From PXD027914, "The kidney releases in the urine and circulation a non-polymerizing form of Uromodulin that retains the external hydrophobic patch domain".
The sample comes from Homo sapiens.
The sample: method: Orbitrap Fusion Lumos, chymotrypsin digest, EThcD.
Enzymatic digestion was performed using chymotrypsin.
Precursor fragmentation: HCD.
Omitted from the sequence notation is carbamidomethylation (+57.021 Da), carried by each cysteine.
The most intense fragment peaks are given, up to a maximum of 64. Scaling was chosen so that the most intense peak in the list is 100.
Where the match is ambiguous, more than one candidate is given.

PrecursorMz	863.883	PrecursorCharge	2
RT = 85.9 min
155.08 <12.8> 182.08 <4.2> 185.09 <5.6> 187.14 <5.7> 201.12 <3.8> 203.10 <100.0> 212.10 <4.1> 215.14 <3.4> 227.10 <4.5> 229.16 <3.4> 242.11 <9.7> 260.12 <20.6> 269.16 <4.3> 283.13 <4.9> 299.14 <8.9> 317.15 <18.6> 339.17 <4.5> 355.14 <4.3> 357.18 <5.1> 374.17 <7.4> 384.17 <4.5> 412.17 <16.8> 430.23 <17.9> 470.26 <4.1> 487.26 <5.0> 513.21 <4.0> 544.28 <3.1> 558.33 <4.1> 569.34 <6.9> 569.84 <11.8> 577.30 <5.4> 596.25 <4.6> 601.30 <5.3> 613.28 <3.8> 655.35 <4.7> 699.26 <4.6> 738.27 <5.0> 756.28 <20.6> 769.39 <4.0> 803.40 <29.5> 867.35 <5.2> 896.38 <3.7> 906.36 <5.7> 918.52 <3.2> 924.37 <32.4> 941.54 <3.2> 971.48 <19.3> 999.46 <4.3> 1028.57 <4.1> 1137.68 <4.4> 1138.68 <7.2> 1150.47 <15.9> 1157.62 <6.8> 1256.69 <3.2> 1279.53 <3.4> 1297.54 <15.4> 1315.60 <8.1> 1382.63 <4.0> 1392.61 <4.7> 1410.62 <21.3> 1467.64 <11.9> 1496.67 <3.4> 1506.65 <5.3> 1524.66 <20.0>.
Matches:
1. GPPCPSCPAPEFLGGPS: very high, 99%
Molecular formula: C75H111N19O24S2
Share of listed intensity explained: 81%
Backbone bonds with an ion: 10 of 16
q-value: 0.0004
Protein: Immunoglobulin heavy constant gamma 4 (IGHG4, P01861)
Taxon: Homo sapiens
Measured neutral mass: 1725.751 Da
Termini: one end was not made by the enzyme
Stretches of unproven order: G1-P2, P3-C4, P5-S6, P8-A9, P10-E11, P16-S17
Peak identities: 203.10 is y2; 260.12 is y3; 317.15 is y4; 430.23 is y5; 577.30 is y6; 803.40 is y8; 971.48 is y10; 1315.60 is y13; 155.08 is b2; 412.17 is b4; 596.25 is b6; 756.28 is b7; 924.37 is b9; 1150.47 is b11; 1297.54 is b12; 1410.62 is b13; 1467.64 is b14; 1524.66 is b15; 185.09 is y2-H2O; 242.11 is y3-H2O; 299.14 is y4-H2O; 738.27 is b7-H2O; 906.36 is b9-H2O; 1279.53 is b12-H2O; 1392.61 is b13-H2O; 1506.65 is b15-H2O; 384.17 is a4; 896.38 is a9; 1382.63 is a13; 1496.67 is a15; 212.10 is int GGP; 227.10 is int PE; 355.14 is int PPC; 374.17 is int PEF; 487.26 is int PEFL; 513.21 is int PSCPA; 544.28 is int PEFLG; 601.30 is int PEFLGG; 655.35 is int PAPEFL; 699.26 is int PPCPSC